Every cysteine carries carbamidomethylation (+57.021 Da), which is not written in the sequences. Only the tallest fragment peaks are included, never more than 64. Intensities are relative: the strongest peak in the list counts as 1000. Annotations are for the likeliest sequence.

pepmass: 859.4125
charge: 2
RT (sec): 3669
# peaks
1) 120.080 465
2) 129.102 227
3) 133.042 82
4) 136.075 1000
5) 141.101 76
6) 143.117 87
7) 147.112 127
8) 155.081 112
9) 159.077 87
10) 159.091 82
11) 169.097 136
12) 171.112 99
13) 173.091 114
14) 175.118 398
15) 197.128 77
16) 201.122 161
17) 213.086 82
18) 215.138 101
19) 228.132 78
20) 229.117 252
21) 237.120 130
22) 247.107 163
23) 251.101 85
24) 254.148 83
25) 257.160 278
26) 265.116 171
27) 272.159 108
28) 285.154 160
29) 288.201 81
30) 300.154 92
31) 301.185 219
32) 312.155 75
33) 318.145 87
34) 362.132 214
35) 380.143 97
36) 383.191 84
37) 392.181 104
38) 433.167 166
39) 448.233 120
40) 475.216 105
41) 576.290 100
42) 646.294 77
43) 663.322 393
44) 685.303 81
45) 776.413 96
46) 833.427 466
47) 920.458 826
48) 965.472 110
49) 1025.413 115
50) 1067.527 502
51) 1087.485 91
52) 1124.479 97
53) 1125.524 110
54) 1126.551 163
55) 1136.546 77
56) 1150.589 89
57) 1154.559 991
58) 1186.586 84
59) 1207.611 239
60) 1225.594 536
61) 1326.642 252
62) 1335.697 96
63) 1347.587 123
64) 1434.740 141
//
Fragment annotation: 175.118 y1, 288.201 y2, 448.233 y3, 576.290 y4, 663.322 y5, 776.413 y6, 833.427 y7, 920.458 y8, 1067.527 y9, 1154.559 y10, 1225.594 y11, 1326.642 y12, 229.117 b2, 392.181 b3, 646.294 y5-NH3, 1136.546 y10-H2O, 475.216 b4-H2O, 201.122 a2, 143.117 int(GL-CO), 155.081 int(TA-H2O), 159.077 int(AS), 171.112 int(GL), 173.091 int(TA), 237.120 int(YT-CO), 247.107 int(YT-H2O), 265.116 int(YT), 362.132 int(DYT-H2O), 380.143 int(DYT), 120.080 F immonium, 133.042 C(cam) immonium, 136.075 Y immonium
Sequence: LDYTASFSGLSQCLR - very high
Molecular formula: C74H116N20O25S
Theoretical neutral mass: 1716.8141 Da
Mass error: -2.1 ppm
Share of listed intensity explained: 68%
Protein: Regulatory proteasome non-atpase subunit 3 (RPN3, B7FPP8)
Position in protein: 280-294
Protein's organism: Phaeodactylum tricornutum
Precursor neutral mass: 1716.810 Da
Residues the ladder does not order: L1-D2

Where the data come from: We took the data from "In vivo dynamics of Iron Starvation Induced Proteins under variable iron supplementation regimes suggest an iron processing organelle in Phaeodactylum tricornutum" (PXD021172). The analysed material came from Phaeodactylum tricornutum. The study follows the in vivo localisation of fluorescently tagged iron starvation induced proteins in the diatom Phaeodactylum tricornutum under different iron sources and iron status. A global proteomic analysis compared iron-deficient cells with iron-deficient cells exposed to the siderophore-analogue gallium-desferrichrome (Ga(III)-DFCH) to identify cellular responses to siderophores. Sample conditions: material: cells. The peptides come from proteins digested with trypsin. Instrument used: Q Exactive Plus.